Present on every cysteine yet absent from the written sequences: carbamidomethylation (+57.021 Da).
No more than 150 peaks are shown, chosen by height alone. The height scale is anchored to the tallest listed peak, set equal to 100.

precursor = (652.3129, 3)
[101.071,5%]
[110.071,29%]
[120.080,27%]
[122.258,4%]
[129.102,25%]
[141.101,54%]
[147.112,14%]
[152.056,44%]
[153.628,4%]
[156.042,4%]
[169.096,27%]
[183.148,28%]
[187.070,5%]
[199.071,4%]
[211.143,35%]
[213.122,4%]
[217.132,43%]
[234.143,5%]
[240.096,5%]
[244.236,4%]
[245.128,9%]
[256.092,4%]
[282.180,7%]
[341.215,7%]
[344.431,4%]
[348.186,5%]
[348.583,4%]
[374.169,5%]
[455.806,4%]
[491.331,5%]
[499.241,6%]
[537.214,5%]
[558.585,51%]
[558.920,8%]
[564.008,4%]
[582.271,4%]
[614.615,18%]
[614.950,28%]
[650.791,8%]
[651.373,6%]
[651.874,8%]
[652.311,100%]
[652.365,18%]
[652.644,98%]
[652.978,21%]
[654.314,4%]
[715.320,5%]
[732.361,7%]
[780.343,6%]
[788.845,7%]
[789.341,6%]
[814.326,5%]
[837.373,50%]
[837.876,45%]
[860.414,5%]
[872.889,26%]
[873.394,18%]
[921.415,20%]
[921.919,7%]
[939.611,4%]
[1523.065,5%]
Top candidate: LPAPFESSEHQQQQNSK
Estimated probability: 99%
Calculated mass: 1953.9181 Da
Precursor mass error: -0.6 ppm
Protein's organism: Brugia malayi
Observed mass: 1953.917 Da
Ion assignments: 147.112: y1; 234.143: y2; 348.186: y3; 732.361: y6; 860.414: y7; 499.241: y8++; 715.320: y12++; 788.845: y13++; 837.373: y14++; 558.585: y14+++; 872.889: y15++; 921.415: y16++; 614.615: y16+++; 211.143: b2; 282.180: b3; 129.102: y1-H2O; 780.343: y13-NH3++; 183.148: a2; 652.311: prec+++; 141.101: PA-CO internal; 169.096: PA internal; 217.132: PF-CO internal; 245.128: PF internal; 374.169: PFE internal; 101.071: immonium Q; 110.071: immonium H; 120.080: immonium F; 558.920: y14+++ 13C; 614.950: y16+++ 13C; 652.644: prec+++ 13C; 652.978: prec+++ 13C2; 789.341: y13++ 13C; 837.876: y14++ 13C; 873.394: y15++ 13C; 921.919: y16++ 13C

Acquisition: The sample under study is from Brugia malayi. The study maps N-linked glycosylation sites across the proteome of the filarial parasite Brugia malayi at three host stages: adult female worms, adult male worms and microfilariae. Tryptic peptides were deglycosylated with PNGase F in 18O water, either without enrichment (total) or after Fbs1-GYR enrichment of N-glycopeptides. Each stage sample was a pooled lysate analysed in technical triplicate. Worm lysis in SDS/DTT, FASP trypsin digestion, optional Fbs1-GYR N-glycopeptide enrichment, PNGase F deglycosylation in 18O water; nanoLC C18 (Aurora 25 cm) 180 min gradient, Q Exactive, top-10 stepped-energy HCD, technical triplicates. Conditions of this sample: material: whole worms; time: adult female; treatment: PNGase F deglycosylation in 18O water; extract: total tryptic peptides (no enrichment). The proteins underwent trypsin digestion. For these measurements the instrument was Q Exactive and fragmentation was done by HCD.